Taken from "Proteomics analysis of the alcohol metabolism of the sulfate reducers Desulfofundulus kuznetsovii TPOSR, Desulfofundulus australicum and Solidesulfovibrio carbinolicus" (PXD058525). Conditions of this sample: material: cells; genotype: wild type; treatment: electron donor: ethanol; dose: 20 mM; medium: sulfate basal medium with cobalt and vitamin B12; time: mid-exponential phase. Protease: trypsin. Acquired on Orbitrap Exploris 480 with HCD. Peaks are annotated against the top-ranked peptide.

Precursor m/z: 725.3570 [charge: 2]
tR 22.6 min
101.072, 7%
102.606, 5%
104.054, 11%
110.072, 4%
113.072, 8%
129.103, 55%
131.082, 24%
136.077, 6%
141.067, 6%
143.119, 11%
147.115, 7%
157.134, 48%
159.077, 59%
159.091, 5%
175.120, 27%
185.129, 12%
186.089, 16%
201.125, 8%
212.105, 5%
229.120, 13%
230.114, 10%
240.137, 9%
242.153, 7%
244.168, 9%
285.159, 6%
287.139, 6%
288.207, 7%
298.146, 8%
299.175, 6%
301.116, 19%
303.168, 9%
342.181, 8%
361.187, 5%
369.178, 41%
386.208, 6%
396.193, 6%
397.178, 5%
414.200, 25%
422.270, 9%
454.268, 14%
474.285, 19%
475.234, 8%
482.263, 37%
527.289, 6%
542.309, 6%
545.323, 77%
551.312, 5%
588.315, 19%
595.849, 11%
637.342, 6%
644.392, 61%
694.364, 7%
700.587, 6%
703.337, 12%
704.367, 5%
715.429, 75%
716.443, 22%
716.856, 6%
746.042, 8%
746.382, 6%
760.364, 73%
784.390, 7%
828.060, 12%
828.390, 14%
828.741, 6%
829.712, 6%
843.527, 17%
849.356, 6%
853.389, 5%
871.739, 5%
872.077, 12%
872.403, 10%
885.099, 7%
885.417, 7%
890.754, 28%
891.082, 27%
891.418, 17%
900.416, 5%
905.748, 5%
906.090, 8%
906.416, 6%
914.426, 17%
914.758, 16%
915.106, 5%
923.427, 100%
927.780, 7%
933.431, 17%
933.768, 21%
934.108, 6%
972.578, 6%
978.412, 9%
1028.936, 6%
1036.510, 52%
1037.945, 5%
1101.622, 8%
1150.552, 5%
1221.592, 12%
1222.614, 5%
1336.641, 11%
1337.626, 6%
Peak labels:
175.12: y(1)
361.19: y(3)
475.23: y(4)
588.32: y(5)
703.34: y(6)
760.36: y(7)
923.43: y(8)
1036.51: y(9)
1221.59: y(11)
229.12: b(2)
414.20: b(4)
527.29: b(5)
287.14: y(2)-NH3
396.19: b(4)-H2O
397.18: b(4)-NH3
201.13: a(2)
386.21: a(4)
285.16: int ING
299.18: int GQL
301.12: int DGQ
101.07: Imm-Q
136.08: Imm-Y
Top candidate: IDGQLYGDINGER (99%)
Modifications: none
Precursor mass error: +6.8 ppm
Explained intensity: 27%
Protein match: NADH-quinone oxidoreductase subunit F (C3Y92_18625, A0A4P6HQZ2)
Protein positions: 57-69
Observed mass: 1448.699 Da